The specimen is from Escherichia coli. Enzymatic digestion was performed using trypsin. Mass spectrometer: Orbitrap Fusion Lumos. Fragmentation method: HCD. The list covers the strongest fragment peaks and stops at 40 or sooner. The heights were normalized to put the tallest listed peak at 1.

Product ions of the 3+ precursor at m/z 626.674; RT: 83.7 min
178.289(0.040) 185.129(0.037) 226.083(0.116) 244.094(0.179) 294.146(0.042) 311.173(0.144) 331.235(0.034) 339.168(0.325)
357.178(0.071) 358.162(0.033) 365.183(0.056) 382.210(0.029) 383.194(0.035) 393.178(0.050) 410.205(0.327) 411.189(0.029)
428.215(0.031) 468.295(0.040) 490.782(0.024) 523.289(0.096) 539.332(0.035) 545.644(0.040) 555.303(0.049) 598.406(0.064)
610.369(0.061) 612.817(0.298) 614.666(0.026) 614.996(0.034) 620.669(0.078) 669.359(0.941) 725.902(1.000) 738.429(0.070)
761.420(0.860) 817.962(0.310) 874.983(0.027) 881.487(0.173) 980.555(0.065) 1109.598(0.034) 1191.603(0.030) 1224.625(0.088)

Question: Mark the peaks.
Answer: 331.235 is y3 +ALK, 468.295 is y4 +H, 539.332 is y5 +A, 610.369 is y6 +A, 738.429 is y7 +Q, 881.487 is y8 +E[Methyl], 980.555 is y9 +V, 490.782 is y9^2, 1109.598 is y10 +E, 555.303 is y10^2, 1224.625 is y11 +D, 612.817 is y11^2, 669.359 is y12^2 +L, 725.902 is y13^2 +L, 761.420 is y14^2 +A, 817.962 is y15^2 +L, 545.644 is y15^3, 874.983 is y16^2 +N, 244.094 is b2 +EN, 357.178 is b3 +L, 428.215 is b4 +A, 226.083 is b2-H2O, 339.168 is b3-H2O, 410.205 is b4-H2O, 411.189 is b4-NH3, 523.289 is b5-H2O, 620.669 is parent-H2O^3, 185.129 is LA internal, 358.162 is LDE internal

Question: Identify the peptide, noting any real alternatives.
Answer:
- ENLALLDEVE[Methyl]QAAHALK (prob. 0.90)